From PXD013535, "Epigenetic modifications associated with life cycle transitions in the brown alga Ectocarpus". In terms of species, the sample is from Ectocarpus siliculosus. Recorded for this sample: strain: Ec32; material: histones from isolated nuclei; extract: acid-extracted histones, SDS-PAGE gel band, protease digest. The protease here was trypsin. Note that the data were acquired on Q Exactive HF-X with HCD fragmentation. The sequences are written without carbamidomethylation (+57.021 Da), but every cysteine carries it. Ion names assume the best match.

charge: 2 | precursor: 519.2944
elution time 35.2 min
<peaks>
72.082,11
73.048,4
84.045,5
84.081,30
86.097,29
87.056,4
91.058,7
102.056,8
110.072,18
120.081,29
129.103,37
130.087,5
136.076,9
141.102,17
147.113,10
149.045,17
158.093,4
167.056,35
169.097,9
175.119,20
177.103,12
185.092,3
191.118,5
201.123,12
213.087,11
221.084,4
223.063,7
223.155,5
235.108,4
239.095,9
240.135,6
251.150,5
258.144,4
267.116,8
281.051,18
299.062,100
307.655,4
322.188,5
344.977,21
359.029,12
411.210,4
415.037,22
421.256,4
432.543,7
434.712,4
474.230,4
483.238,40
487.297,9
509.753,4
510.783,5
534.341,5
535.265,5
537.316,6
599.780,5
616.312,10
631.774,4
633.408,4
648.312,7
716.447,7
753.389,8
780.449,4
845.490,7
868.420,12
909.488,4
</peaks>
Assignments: 72.08 (immonium V); 84.05 (immonium E-H2O); 84.08 (immonium K-NH3); 86.10 (immonium L/I); 102.06 (immonium E); 120.08 (immonium F); 158.09 (y1-NH3); 175.12 (y1); 240.14 (b2-H2O); 258.14 (b2); 322.19 (y2); 421.26 (y3); 487.30 (p-CH4SO 2+); 510.78 (p-NH3 2+); 534.34 (y4); 633.41 (y5); 716.45 (y6-CH4SO); 780.45 (y6); 845.49 (y7-CH4SO); 909.49 (y7)
Proposed peptides:
1) KEM[Oxidation]VIVFR - confident, 99%
Mods: oxidation on M3; Precursor error: +0.3 ppm; Share of listed intensity explained: 26%; From protein: Lipase (Esi_0167_0014, D8LGE2); Protein's organism: Ectocarpus siliculosus; Measured neutral mass: 1036.574 Da; Order taken from the database: none